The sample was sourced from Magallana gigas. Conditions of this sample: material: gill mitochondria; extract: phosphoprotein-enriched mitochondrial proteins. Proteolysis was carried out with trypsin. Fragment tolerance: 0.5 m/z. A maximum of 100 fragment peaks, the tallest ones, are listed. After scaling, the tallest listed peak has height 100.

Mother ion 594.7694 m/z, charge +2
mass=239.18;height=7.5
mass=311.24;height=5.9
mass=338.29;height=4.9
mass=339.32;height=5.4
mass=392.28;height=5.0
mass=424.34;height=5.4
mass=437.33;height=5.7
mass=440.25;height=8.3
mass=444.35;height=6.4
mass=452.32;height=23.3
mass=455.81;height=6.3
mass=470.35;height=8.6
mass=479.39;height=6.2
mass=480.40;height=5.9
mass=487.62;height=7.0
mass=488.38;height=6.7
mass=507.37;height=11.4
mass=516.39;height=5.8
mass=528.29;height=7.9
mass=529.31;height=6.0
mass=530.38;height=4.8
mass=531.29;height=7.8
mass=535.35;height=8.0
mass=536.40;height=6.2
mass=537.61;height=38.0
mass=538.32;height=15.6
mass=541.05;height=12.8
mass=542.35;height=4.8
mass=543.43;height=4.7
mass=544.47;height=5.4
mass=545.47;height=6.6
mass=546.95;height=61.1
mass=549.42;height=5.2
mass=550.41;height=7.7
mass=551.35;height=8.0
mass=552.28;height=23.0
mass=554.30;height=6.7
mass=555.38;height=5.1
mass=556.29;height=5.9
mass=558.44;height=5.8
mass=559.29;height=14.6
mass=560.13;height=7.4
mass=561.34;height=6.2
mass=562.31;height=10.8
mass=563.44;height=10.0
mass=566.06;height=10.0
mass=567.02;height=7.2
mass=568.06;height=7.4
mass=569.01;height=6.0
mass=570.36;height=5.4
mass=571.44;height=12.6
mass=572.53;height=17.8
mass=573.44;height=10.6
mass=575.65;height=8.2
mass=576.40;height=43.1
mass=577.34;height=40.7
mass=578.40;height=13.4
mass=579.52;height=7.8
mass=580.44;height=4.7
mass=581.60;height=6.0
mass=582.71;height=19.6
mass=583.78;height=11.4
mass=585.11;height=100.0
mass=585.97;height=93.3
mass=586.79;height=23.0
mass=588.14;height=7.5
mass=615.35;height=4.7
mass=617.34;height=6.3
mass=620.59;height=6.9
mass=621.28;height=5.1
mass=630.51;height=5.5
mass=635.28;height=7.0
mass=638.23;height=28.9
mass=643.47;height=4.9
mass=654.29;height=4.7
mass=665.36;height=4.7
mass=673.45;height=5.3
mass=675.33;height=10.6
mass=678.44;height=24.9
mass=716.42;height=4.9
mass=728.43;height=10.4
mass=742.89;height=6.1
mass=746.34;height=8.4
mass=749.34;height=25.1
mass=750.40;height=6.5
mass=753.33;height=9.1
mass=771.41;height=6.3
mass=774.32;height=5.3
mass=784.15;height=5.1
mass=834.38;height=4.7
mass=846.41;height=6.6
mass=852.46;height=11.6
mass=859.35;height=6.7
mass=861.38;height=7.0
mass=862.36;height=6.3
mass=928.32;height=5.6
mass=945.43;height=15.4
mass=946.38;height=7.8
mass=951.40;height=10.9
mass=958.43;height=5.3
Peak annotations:
392.28  y3 +MNK
507.37  y4 +D
635.28  y5 +Q
749.34  y6 +N
537.61  y9++ +PDL
440.25  b5
554.30  b6 +N
928.32  b9 +QDM
617.34  y5-H2O
665.36  b7-NH3
750.40  y6 13C
Best candidate: GGPDLNQDMNK (confidence 99%)
Molecular formula: C47H77N15O19S
Calculated mass: 1187.5241 Da
Bonds covered: 6 of 10
Neutral mass: 1187.524 Da
Residues whose order the peaks leave open: P3-L5, N10-K11